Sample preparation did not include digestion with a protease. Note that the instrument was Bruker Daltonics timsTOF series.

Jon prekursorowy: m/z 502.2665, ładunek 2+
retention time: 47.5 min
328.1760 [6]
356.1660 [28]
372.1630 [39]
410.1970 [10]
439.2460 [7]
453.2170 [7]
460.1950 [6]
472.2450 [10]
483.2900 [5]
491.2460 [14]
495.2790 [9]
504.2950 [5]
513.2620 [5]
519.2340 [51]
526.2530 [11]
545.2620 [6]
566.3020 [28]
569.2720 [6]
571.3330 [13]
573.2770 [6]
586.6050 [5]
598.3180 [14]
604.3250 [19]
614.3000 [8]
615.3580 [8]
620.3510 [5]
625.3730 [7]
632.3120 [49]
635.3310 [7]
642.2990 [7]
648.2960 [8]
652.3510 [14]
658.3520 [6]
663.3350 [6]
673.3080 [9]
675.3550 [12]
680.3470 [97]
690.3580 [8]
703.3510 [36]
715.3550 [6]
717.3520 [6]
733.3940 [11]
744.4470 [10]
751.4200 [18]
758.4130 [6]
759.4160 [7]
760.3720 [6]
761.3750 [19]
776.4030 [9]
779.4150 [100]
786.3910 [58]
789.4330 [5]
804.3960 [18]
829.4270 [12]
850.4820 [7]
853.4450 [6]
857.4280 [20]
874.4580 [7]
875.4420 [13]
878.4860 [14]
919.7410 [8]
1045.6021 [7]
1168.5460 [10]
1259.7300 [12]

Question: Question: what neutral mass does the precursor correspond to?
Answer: By the relation M = (m/z − 1.00728) × 2, M is 1002.518 Da.

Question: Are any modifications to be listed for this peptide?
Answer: Modifications to report: none.

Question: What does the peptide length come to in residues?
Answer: Length: 9 residues.

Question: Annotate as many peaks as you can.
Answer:
- b3, 372.1630
- b5, 526.2530
- b6, 673.3080
- b7, 786.3910
- b8, 857.4280
- y6-NH3, 615.3580
- a8, 829.4270

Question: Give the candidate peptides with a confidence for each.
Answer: SHFGPFIAK
Match probability: 0.99

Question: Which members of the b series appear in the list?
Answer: b3, b5, b6, b7 and b8.

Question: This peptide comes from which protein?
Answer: Alpha-tocopherol transfer protein-like (TTPAL, Q9BTX7), residues 198 to 206.

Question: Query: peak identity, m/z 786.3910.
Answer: m/z 786.3910 is identified as b7, representing the first 7 residues (SHFGPFI), charge 1+.

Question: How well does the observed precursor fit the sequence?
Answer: Error in ppm: -10.2 (calculated m/z 502.2716).